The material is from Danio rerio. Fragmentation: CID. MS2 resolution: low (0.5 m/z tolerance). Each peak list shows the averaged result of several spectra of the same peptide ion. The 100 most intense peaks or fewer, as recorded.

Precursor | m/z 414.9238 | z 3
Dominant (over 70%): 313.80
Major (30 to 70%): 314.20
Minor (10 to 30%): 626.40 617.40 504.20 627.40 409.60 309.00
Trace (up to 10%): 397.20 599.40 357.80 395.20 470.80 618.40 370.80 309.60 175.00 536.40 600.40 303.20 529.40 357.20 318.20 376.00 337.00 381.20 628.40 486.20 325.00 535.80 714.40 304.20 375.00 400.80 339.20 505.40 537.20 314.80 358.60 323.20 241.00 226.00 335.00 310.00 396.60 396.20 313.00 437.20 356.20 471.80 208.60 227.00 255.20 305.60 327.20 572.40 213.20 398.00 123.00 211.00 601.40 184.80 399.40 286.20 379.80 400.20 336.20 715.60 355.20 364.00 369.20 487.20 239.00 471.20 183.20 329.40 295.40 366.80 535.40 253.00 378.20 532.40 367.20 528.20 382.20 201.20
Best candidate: TAAFLLPILQR - confident, 98%
Peak identities:
303.20: y2
309.00: b6++
313.80: y5++
357.80: b7++
470.80: b9++
504.20: b5
505.40: b5 isotope
529.40: y4
599.40: b6-H2O
617.40: b6
618.40: b6 isotope
626.40: y5
627.40: y5 isotope
714.40: b7
715.60: b7 isotope